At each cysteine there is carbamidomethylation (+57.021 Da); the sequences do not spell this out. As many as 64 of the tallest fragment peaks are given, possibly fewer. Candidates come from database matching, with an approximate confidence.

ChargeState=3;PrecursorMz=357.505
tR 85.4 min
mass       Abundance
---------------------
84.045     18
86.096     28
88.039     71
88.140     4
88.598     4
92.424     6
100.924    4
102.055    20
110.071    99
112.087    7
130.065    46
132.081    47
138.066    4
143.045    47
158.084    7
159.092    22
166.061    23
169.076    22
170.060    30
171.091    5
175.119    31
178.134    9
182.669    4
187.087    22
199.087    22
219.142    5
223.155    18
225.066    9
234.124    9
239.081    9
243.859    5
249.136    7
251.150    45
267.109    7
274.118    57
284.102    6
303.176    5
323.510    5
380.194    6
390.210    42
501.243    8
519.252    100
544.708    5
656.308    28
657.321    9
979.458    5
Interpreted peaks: 175.119 y(1); 303.176 y(2); 390.210 y(3); 519.252 y(4); 656.308 y(5); 501.243 y(4)-H2O; 284.102 b(2)-H2O; 88.039 a(1); 274.118 a(2); 223.155 int. LH-CO; 251.150 int. LH; 267.109 int. HE; 380.194 int. LHE; 84.045 Imm-E-H2O; 86.096 Imm-L/I; 102.055 Imm-E; 110.071 Imm-H; 112.087 Imm-R-NH3; 159.092 Imm-W
Shortlist:
1. DWLHESQR [0.98]
Mods: none
Calculated monoisotopic mass: 1069.4941 Da
Share of listed intensity explained: 62%
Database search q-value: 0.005
Observed mass: 1069.493 Da
Stretches of unproven order: D1-L3

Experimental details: Digestion protease: trypsin.